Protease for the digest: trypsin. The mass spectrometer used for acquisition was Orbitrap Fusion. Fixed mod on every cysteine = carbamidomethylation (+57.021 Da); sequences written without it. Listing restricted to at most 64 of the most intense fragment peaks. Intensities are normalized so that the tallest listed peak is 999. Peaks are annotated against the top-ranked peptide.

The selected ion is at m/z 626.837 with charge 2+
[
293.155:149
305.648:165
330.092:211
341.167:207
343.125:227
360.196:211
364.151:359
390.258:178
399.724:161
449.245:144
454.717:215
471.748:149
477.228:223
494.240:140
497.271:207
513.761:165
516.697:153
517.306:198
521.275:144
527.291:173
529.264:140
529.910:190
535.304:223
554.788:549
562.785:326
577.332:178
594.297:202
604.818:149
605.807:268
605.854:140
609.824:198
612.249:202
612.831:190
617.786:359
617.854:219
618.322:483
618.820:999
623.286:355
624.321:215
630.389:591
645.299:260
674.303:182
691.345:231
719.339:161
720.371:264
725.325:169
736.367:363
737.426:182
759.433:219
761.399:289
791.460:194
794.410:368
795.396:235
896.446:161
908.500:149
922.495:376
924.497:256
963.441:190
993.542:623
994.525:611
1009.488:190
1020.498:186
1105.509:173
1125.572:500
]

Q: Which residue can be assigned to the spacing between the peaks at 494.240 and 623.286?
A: Gap: 129.046 | Match: glutamate (E) | Residue mass: 129.043

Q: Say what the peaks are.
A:
517.306 → y4
630.389 → y5
759.433 → y6
922.495 → y7
993.542 → y8
497.271 → y8(2+)
562.785 → y9(2+)
494.240 → b4
623.286 → b5
736.367 → b6
719.339 → b6-17
618.322 → parent-17(2+)
364.151 → int(AYE)

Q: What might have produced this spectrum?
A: KMAYEIQNKK
How sure: secure, 99%

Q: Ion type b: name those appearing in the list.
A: b4, b5 and b6.

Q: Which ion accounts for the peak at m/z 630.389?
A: The m/z 630.389 peak is y5, meaning the last 5 residues (IQNKK), charge 1+.